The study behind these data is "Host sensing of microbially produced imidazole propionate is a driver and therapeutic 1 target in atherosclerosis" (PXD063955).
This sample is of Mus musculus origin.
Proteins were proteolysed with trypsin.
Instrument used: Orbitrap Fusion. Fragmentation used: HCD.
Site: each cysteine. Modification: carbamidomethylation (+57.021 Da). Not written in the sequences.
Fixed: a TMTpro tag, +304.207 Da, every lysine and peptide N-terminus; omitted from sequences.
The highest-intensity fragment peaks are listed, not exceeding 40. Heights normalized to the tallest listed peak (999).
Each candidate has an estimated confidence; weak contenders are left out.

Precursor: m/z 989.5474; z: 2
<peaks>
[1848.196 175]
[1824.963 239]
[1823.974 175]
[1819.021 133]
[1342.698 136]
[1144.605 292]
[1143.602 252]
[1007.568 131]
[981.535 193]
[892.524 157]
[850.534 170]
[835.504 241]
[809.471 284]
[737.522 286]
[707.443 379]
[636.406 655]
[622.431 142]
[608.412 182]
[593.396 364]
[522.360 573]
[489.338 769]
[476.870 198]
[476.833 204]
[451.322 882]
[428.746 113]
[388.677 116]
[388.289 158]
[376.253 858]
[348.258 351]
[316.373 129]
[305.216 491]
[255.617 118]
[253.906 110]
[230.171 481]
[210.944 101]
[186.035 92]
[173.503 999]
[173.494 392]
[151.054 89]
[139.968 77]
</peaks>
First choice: ALFAQGNYSEAAK (99%)
PTMs: only the fixed ones
Calculated monoisotopic mass: 1977.0817 Da
Bonds covered: 10 of 12
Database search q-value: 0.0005
Termini: one end was not made by the enzyme
Order taken from the database: N7-Y8, S9-E10
Fragment matches:
451.32  y1+
376.25  b1+
489.34  b2+
636.41  b3+
522.36  y2+
305.22  whole tag
707.44  b4+
593.40  y3+
348.26  a1+
1144.61  y8+ 13C
809.47  y5+
1143.60  y8+
835.50  b5+
608.41  a3+
892.52  b6+
1342.70  y10+